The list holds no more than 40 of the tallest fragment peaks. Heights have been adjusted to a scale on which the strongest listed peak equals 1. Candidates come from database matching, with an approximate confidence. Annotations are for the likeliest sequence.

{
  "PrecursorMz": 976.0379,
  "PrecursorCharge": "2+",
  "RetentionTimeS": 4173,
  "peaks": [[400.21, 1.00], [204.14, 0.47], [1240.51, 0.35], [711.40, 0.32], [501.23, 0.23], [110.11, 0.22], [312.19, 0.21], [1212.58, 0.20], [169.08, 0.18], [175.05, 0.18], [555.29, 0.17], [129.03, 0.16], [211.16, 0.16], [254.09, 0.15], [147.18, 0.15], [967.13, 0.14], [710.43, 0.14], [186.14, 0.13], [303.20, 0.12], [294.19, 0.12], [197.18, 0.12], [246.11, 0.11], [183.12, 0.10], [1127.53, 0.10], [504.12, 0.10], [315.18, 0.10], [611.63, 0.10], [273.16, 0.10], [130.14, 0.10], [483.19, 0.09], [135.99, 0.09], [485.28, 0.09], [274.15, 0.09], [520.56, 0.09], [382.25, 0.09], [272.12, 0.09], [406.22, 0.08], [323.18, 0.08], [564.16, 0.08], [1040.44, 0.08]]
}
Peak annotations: 147.18 -> y1 +K, 204.14 -> y2 +G, 303.20 -> y3 +V, 400.21 -> y4 +P, 501.23 -> y5 +T, 711.40 -> y7 +PL, 211.16 -> b2 +LP, 710.43 -> b6, 1040.44 -> b9 +C(+57.02)VA, 1127.53 -> b10 +S, 1240.51 -> b11 +L, 129.03 -> y1-H2O, 186.14 -> y2-H2O, 382.25 -> y4-H2O, 183.12 -> a2, 564.16 -> b5-NH3 or b10²⁺, 967.13 -> precursor-H2O²⁺
What it could be: {"LPDRVEC(+57.02)VASLPLTPVGK": "99%"}
PTMs: carbamidomethylation on C7
Molecular formula: C86H147N23O26S
Calculated mass: 1950.0608 Da
Precursor mass error: +0.2 ppm
Share of listed intensity explained: 57%
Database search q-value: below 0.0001
Measured neutral mass: 1950.061 Da
Order not fixed by the main ion series: L1-P2, D3-E6, C7-A9, P12-L13

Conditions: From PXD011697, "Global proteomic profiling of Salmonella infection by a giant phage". The analysed material came from Salmonella phage SPN3US. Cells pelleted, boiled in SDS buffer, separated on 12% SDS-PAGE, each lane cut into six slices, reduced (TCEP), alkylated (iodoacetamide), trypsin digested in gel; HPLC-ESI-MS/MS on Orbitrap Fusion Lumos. Sample details: material: cells; medium: M9CA medium with glucose. The digesting enzyme was trypsin. Instrument used: Orbitrap Fusion Lumos. Expect fragment mass errors of up to 0.5 m/z.